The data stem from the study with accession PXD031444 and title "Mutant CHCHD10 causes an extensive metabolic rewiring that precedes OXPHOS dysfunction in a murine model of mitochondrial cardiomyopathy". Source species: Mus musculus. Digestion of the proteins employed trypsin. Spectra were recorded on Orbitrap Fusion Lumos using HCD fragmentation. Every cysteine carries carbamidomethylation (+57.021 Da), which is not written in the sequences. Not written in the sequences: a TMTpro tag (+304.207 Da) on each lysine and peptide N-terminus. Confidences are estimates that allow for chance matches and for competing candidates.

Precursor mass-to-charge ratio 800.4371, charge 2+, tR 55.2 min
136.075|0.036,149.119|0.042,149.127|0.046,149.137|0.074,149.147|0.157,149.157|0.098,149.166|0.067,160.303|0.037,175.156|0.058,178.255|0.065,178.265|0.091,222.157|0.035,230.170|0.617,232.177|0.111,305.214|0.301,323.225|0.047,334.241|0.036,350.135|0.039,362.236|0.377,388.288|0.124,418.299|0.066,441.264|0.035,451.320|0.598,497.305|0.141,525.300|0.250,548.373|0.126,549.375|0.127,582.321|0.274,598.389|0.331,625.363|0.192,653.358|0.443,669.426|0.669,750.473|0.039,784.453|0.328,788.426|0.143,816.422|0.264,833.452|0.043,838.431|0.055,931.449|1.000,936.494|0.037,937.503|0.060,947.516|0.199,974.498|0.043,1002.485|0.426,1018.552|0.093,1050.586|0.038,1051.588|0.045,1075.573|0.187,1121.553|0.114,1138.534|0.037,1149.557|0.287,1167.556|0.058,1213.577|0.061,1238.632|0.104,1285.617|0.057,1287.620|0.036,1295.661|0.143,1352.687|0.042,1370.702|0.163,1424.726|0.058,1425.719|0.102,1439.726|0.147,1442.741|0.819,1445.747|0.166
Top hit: GYGAYDAFK
Match confidence: secure
Other candidates: none found
Molecular formula: C63[13C]14H112N12[15N]4O20 | Matched intensity: 62% | Bond coverage: 8 of 8 | Order not shown by the fragments: none
Matched peaks:
451.320,y1
598.389,y2
669.426,y3
784.453,y4
947.516,y5
1018.552,y6
1075.573,y7
1238.632,y8
362.236,b1
525.300,b2
582.321,b3
653.358,b4
816.422,b5
931.449,b6
1002.485,b7
1149.557,b8
334.241,a1
497.305,a2
625.363,a4
788.426,a5
1121.553,a8
350.135,internal AYD
136.075,imm(Y)
305.214,cleaved tag